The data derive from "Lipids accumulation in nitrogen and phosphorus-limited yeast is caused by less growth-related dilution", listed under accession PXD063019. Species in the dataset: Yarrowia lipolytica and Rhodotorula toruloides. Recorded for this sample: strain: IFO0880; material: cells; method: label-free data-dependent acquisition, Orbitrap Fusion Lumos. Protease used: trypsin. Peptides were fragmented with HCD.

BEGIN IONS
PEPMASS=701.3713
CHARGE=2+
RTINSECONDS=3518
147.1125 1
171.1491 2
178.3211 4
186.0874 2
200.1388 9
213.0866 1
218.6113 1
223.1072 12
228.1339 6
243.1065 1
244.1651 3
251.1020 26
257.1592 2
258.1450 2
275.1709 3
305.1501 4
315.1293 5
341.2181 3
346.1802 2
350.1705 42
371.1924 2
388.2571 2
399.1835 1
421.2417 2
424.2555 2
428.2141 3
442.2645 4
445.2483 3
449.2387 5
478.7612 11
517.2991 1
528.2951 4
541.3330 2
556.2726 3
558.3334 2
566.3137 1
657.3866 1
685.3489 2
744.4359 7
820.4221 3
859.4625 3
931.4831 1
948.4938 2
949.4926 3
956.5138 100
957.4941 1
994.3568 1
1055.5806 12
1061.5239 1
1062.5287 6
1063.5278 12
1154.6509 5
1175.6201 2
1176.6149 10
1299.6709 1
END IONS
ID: NLLNQYDVPTPK
Certainty: more likely than not
Competing matches: nothing close
Matched peaks: 147.1125 [y1]; 244.1651 [y2]; 442.2645 [y4]; 541.3330 [y5]; 1061.5239 [y9]; 228.1339 [b2]; 341.2181 [b3]; 424.2555 [y4-H2O]; 200.1388 [a2]